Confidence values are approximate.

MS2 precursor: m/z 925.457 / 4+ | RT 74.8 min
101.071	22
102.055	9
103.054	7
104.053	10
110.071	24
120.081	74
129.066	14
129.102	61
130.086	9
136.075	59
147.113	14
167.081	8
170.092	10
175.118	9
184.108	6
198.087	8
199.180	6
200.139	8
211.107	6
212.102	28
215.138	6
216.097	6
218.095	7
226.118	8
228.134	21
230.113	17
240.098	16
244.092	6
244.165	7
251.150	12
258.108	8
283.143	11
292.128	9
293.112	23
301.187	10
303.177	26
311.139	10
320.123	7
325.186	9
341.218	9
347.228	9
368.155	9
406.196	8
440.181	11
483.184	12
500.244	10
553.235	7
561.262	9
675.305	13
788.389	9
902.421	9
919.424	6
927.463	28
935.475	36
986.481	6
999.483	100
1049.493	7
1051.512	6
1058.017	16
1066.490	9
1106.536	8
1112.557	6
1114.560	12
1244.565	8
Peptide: FNKDQQSAFYEILNMPN(-nh3)LNEEQRNGFIQSLK, 0.10; FNKDQQSAFYEILNMPNLNEEQRN(-nh3)GFIQSLK, 0.10; FNKDQQSAFYEILNMPNLN(-nh3)EEQRNGFIQSLK, 0.10; FNKDQQSAFYEILNMPNLNEEQ(-nh3)RNGFIQSLK, 0.05
The peaks do not settle the modification site.
Precursor neutral mass: 3697.799 Da
Peaks accounted for (best match):
101.071	22 (immonium Q)
102.055	9 (immonium E)
103.054	7 (none)
104.053	10 (immonium M)
110.071	24 (none)
120.081	74 (immonium F)
129.066	14 (none)
129.102	61 (y1-H2O+)
130.086	9 (y1-NH3+)
136.075	59 (immonium Y)
147.113	14 (y1+)
167.081	8 (none)
170.092	10 (none)
175.118	9 (none)
184.108	6 (none)
198.087	8 (none)
199.180	6 (none)
200.139	8 (none)
211.107	6 (none)
212.102	28 (none)
215.138	6 (none)
216.097	6 (none)
218.095	7 (none)
226.118	8 (none)
228.134	21 (none)
230.113	17 (none)
240.098	16 (none)
244.092	6 (none)
244.165	7 (none)
251.150	12 (none)
258.108	8 (none)
283.143	11 (none)
292.128	9 (none)
293.112	23 (none)
301.187	10 (none)
303.177	26 (none)
311.139	10 (none)
320.123	7 (none)
325.186	9 (none)
341.218	9 (int ILN)
347.228	9 (y3+)
368.155	9 (none)
406.196	8 (int YEI)
440.181	11 (int FYE)
483.184	12 (none)
500.244	10 (int KDQQ)
553.235	7 (none)
561.262	9 (none)
675.305	13 (none)
788.389	9 (none)
902.421	9 (none)
919.424	6 (b8+)
927.463	28 (y23+++)
935.475	36 (y16++)
986.481	6 (none)
999.483	100 (none)
1049.493	7 (y18-NH3++)
1051.512	6 (none)
1058.017	16 (y18++)
1066.490	9 (b9+)
1106.536	8 (none)
1112.557	6 (none)
1114.560	12 (y19++)
1244.565	8 (none)

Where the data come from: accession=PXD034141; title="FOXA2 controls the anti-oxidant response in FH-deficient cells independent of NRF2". Taxon: Mus musculus. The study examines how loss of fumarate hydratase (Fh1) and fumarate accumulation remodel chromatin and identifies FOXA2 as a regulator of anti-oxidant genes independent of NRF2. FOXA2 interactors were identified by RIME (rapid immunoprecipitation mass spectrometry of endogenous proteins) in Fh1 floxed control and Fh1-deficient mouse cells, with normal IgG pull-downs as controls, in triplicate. Conditions of this sample: strain: Fh1-/- clone 1 cell line; material: cells; genotype: Fh1 knockout; treatment: normal IgG pull-down; time: 48 hours culture; extract: RIME immunoprecipitation, on-bead tryptic digest. The enzyme used for digestion was trypsin. The measurements used Q Exactive HF as the mass spectrometer and HCD for fragmentation.